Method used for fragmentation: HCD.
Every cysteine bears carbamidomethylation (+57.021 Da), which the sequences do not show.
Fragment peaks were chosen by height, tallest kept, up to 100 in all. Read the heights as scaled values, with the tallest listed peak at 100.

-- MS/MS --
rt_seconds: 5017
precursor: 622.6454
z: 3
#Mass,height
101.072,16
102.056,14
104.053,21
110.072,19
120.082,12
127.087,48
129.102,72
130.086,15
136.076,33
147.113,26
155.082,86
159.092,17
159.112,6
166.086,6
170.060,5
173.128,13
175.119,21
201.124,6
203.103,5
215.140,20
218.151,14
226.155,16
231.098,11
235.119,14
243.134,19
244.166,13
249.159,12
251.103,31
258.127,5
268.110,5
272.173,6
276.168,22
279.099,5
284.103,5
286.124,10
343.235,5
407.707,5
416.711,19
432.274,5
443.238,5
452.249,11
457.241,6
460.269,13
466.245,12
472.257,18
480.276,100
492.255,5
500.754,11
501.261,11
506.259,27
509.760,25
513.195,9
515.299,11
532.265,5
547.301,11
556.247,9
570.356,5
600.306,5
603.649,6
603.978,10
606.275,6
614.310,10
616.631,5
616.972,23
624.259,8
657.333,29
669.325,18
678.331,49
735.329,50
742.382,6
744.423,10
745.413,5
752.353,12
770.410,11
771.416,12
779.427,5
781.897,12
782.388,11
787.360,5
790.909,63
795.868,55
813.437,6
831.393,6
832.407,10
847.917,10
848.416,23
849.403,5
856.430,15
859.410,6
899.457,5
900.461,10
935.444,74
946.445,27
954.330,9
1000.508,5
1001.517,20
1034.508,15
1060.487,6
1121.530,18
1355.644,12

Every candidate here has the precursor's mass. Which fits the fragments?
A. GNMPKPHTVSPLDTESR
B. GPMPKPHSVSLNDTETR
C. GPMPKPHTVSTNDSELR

B fits best.

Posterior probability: 99%
Interpreted peaks: b2 155.082; y8 935.444; y14^2+ 790.909; b15^2+ 795.868; y6 735.329; y12^2+ 678.331; a2 127.087; y4 506.259; b10^2+ 509.760; prec-17^3+ 616.972; y7 848.416; y2 276.168; imm. M 104.053; y1 175.119; b8^2+ 416.711; imm. H 110.072; y10 1121.530; y12-18^2+ 669.325; internal PK 226.155; y9 1034.508; y15^2+ 856.430; internal PH 235.119; imm. E 102.056; internal PKPH 460.269; internal SL-28 173.128; b9^2+ 466.245; y12 1355.644; y14-18^2+ 781.897; internal PKPHS 547.301; internal TE 231.098; y14-17^2+ 782.388; b10-18^2+ 500.754; b8 832.407; b12-18^2+ 614.310; b3 286.124; y15-17^2+ 847.917; y13^2+ 742.382; internal SL 201.124; y7-17 831.393; b9-18^2+ 457.241; b15-17^2+ 787.360; prec-18^3+ 616.631; b3-18 268.110; a3 258.127; b10-18 1000.508; internal TE-28 203.103; b8-18^2+ 407.707